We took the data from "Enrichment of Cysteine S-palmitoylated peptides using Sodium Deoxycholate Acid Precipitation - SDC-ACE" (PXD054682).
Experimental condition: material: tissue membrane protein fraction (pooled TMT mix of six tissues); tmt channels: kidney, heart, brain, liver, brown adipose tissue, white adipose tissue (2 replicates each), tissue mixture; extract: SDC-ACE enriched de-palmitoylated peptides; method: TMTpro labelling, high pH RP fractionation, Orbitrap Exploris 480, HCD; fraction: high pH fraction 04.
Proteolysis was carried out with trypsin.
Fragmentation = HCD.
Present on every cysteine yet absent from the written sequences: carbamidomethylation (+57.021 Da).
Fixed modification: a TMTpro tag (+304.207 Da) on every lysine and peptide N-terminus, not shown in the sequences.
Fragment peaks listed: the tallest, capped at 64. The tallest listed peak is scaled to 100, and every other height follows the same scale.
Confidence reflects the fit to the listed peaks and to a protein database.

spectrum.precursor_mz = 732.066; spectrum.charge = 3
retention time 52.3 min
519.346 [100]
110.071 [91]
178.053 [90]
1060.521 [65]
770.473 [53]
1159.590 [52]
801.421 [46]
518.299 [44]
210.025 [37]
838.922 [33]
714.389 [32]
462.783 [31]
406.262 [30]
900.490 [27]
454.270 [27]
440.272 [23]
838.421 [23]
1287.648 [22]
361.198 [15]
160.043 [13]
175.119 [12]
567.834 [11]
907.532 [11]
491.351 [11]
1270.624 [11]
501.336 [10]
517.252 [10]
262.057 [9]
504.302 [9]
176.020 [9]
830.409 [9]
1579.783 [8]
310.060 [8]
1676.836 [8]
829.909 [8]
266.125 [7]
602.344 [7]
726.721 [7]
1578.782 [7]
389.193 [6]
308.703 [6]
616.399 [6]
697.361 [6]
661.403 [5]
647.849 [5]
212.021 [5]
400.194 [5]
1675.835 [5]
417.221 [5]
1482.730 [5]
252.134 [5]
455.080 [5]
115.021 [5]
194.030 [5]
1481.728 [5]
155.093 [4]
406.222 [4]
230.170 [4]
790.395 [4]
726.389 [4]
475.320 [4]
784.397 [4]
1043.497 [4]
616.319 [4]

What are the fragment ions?
H immonium (110.07), y1 (175.12), int. PPG (252.13), int. HQ (266.13), int. PPGH (389.19), y3-NH3 (400.19), b1 (406.26), y3 (417.22), b6++ (454.27), a2 (491.35), b2-H2O (501.34), int. PPGHQ (517.25), b7++ (518.30), b2 (519.35), b8++ (567.83), int. PPGHQV (616.32), b3 (616.40), b9++ (647.85), y6-NH3 (697.36), y6 (714.39), precursor-NH3+++ (726.39), precursor-NH3+++ iso1 (726.72), b5 (770.47), y7-NH3 (784.40), y7 (801.42), y15-NH3++ (829.91), y15-NH3++ iso1 (830.41), y15++ (838.42), y15++ iso1 (838.92), y8 (900.49), b6 (907.53), y9-NH3 (1043.50), y9 (1060.52), y10 (1159.59), y11-NH3 (1270.62), y11 (1287.65), y13 (1481.73), y13 iso1 (1482.73), y14 (1578.78), y14 iso1 (1579.78), y15 (1675.84), y15 iso1 (1676.84)

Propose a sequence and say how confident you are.
TIPPGHQVCVSPTVNQR (secure, 99%)

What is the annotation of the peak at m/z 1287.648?
m/z 1287.648 represents y11, namely the last 11 residues (QVCVSPTVNQR), charge 1+.

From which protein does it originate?
Lanosterol 14-alpha demethylase (Cyp51a1, Q8K0C4, Mus musculus), residues 394 to 410.

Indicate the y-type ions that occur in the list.
y1, y3, y6, y7, y8, y9, y10, y11, y13, y14 and y15.

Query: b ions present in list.
b1, b2, b3, b5, b6, b7, b8 and b9.